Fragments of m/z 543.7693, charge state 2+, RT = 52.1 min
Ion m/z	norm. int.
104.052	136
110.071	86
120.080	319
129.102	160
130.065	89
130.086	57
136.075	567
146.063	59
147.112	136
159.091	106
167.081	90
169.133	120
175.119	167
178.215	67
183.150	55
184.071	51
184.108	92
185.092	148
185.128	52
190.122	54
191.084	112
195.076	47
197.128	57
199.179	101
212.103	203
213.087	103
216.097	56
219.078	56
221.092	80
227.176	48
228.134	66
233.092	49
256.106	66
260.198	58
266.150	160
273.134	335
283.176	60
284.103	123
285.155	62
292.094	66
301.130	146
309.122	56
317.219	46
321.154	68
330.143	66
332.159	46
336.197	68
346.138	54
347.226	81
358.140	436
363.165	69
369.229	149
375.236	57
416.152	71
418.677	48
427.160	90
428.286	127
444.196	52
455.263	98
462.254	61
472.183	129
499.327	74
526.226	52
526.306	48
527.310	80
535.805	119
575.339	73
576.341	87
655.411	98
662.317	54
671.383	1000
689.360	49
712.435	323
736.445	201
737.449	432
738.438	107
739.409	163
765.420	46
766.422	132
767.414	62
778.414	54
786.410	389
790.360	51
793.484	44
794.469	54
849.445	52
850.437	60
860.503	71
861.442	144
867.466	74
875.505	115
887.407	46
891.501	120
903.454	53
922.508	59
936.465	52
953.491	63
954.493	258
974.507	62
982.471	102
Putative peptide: NWDPAQLSR, 90%
Mods: none
Calculated monoisotopic mass: 1085.5254 Da
Precursor error: -1.3 ppm
Cleavages seen: 4 of 8
Source protein: Vacuolar protein sorting-associated protein 45 (VPS45, Q9NRW7)
Species: Homo sapiens
Observed mass: 1085.524 Da
Residues whose order the peaks leave open: N1-W2, P4-Q6, L7-S8
Assigned peaks: y(6) (671.383); y(7) (786.410); a(2) (273.134); y(1) (175.119); b(2) (301.130); b(2)-NH3 (284.103); immonium W (159.091); b(3) (416.152); y(6)++ (336.197); y(3) (375.236)
Probable co-eluting peptide: MSQYLDSLK, 2+, precursor 542.77. Ions: y(1) (147.112); b(2) (219.078); y(2) (260.198); y(3) (347.226); y(4) (462.254); y(5) (575.339); y(8) (953.491)

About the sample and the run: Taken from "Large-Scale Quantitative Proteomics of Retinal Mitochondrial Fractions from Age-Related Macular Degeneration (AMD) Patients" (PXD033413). organism=Homo sapiens. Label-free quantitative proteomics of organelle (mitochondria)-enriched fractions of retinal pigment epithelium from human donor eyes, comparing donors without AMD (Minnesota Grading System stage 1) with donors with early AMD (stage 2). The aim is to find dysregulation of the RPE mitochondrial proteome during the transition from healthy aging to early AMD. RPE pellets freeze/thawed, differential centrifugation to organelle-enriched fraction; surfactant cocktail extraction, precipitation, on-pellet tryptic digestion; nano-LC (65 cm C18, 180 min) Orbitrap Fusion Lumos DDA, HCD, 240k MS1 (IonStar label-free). Sample details: material: retinal pigment epithelium, organelle-enriched fraction; clinical group: early AMD (Minnesota Grading System stage 2). Proteins were proteolysed with trypsin. Which instrument? Orbitrap Fusion Lumos.